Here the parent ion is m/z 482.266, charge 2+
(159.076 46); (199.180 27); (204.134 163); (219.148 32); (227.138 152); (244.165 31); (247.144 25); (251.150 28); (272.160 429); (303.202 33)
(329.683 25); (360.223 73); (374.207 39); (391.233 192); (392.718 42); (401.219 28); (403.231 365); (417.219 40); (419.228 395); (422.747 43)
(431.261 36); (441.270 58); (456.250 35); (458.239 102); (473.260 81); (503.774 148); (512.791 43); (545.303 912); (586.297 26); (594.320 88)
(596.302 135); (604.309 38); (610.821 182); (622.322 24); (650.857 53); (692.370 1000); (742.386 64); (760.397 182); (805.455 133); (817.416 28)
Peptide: TGLFGGAGVGK [0.99]
Molecular formula: C43H70N12O13
Bond coverage: 8 of 10
Precursor neutral mass: 962.517 Da
Peak assignments: 204.13 (y(2) +GK) | 303.20 (y(3) +V) | 360.22 (y(4) +G) | 431.26 (y(5) +A) | 545.30 (y(7) +GG) | 692.37 (y(8) +F) | 805.46 (y(9) +L) | 403.23 (y(9)^2) | 159.08 (b(2) +TG) | 272.16 (b(3) +L) | 419.23 (b(4) +F) | 604.31 (b(7) +GGA) | 760.40 (b(9) +GV) | 817.42 (b(10) +G) | 401.22 (b(4)-18) | 458.24 (b(5)-18) | 586.30 (b(7)-18) | 742.39 (b(9)-18) | 244.17 (a(3)) | 391.23 (a(4)) | 473.26 (precursor-18^2)

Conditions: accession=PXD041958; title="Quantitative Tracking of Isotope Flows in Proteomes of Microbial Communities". Digestion of the proteins employed trypsin. Recorded with CID fragmentation (instrument: LTQ Orbitrap Velos).